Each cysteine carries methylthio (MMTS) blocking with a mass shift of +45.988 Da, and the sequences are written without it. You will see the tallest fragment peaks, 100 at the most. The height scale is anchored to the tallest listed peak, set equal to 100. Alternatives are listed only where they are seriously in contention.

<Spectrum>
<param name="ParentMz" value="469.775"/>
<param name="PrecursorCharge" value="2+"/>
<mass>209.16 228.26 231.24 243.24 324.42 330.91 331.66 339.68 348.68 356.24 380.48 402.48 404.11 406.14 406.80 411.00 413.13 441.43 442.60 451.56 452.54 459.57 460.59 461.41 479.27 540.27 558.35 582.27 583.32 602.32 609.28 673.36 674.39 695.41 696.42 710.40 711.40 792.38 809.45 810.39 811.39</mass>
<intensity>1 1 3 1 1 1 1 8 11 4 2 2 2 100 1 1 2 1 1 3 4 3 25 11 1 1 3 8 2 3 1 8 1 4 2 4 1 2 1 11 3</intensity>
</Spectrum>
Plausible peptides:
  KHAAEIAAK (confidence 55%)
  IEHVKPSK at M+1 (confidence 5%)
Peak assignments, taking the likeliest candidate: 406.14 y8++, 460.59 p-H2O++, 602.32 y6, 673.36 y7, 674.39 y7 M+1, 810.39 y8, 811.39 y8 M+1

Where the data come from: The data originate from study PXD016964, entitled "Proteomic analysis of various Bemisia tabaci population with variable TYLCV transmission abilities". Taxon: Bemisia tabaci. Proteins were subjected to digestion with trypsin. Measured on LTQ Orbitrap Velos. The fragment scans are low resolution (about ±0.5 m/z).